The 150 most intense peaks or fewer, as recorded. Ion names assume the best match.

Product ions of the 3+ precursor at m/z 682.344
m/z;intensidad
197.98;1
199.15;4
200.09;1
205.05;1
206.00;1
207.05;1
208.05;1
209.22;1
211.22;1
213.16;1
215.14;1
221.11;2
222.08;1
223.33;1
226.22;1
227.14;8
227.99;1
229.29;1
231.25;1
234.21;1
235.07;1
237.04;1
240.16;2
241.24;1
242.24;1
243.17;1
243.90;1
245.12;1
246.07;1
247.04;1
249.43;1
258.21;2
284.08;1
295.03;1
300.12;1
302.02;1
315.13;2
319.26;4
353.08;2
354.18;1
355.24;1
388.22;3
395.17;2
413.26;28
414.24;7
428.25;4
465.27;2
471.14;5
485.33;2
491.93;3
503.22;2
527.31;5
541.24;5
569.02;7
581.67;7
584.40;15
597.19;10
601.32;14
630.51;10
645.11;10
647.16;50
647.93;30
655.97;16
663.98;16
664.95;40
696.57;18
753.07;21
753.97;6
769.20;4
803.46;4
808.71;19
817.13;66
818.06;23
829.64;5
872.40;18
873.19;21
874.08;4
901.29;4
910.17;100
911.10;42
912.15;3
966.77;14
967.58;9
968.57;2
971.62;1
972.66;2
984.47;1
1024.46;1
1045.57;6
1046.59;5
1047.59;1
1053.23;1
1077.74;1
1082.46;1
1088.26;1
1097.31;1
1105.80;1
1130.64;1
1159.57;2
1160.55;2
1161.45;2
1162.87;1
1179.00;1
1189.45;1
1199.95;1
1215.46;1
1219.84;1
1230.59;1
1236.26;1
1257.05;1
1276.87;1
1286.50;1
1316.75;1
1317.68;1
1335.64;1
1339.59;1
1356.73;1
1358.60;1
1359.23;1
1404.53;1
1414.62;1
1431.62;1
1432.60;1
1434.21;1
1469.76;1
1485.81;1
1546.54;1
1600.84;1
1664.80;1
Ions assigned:
- y3, 388.22
- y4, 503.22
- y11²⁺, 696.57
- y12²⁺, 753.07
- y13²⁺, 817.13
- y14²⁺, 910.17
- y15²⁺, 966.77
- y15³⁺, 645.11
- b2, 227.14
- b3, 413.26
- b4, 541.24
- y4-H2O, 485.33
- y13-NH3²⁺, 808.71
- a2, 199.15
- y14-H2O³⁺ or y14-NH3³⁺, 601.32
- b3 iso1, 414.24
Putative peptide: ILE(+57.02)QIDENWSKEDLQK
Estimated probability: 90%
Modifications: carbamidomethylation on E3 | Theoretical neutral mass: 2044.0113 Da | Cleavages seen: 7 of 15 | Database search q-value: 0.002 | Species: Saccharomyces cerevisiae | Precursor neutral mass: 2044.010 Da

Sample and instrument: Material from Saccharomyces cerevisiae was analysed. The sample: material: Snf2-GFP affinity purification; extract: GFP nanobody pull-down, in-gel trypsin digest. Enzyme: trypsin. What were the spectra measured on? Orbitrap Fusion. Fragments were measured at unit resolution, so match them within 0.5 m/z.